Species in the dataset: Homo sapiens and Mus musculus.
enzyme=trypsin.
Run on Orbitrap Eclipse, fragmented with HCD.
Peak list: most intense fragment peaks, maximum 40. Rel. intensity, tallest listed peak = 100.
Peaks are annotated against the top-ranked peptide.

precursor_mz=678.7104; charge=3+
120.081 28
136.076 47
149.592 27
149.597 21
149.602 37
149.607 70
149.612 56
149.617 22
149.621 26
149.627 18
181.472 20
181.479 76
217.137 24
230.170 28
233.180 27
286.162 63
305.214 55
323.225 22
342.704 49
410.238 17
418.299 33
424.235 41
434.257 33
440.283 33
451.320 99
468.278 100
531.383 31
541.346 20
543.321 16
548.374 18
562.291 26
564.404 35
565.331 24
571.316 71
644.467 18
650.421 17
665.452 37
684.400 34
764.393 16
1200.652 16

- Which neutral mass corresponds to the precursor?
  2033.109 Da = 3 × (m/z − 1.00728).

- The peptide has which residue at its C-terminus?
  Lysine, K.

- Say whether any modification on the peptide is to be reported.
  Yes, as follows: a TMTpro tag on the N-terminus, oxidation on M7 and a TMTpro tag on K11.

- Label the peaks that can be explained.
  y1 (451.320); y2 (564.404); y3 (665.452); b1 (434.257); b2 (571.316); b2++ (286.162); b3 (684.400); b3++ (342.704); b4++ (424.235); b6++ (562.291); a2 (543.321); F immonium (120.081); Y immonium (136.076); tag ion (305.214)

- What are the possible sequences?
  #1 [TMTpro]-EHLYFEM[Oxidation]VTIK[TMTpro], probability 0.99

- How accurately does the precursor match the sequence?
  Theory gives m/z 678.7124; the error is then -2.9 ppm.